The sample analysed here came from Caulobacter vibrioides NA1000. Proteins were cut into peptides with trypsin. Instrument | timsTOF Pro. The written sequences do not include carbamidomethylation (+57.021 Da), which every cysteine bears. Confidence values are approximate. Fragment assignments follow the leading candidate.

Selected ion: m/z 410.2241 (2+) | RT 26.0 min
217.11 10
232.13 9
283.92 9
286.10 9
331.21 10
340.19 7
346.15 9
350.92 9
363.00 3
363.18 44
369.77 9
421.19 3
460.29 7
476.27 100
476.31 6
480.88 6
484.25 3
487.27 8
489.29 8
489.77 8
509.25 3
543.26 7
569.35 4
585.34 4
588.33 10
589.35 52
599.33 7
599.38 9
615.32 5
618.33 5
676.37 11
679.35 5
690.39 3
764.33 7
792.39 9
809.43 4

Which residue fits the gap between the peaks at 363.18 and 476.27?
Taking the difference yields 113.09, in agreement with leucine or isoleucine (L/I), residue mass 113.08.

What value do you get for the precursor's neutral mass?
The m/z less the proton mass (1.00728), all multiplied by 2, is 818.434 Da.

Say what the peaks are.
363.18 [y3+] | 476.27 [y4+] | 589.35 [y5+] | 690.39 [y6+]

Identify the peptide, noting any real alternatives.
ETLLMGR
How sure: 98%
Close rivals: none found

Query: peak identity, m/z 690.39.
The peak at m/z 690.39 is the ion y6+, which here means the last 6 residues (TLLMGR), charge 1+.

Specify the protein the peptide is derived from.
3-methylmercaptopropionyl-CoA ligase (CCNA_01382, A0A0H3C6D9), residues 54 to 60.

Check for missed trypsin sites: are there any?
Zero missed sites.

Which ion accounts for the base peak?
m/z 476.27 is labelled y4+, which refers to the last 4 residues (LMGR), charge 1+.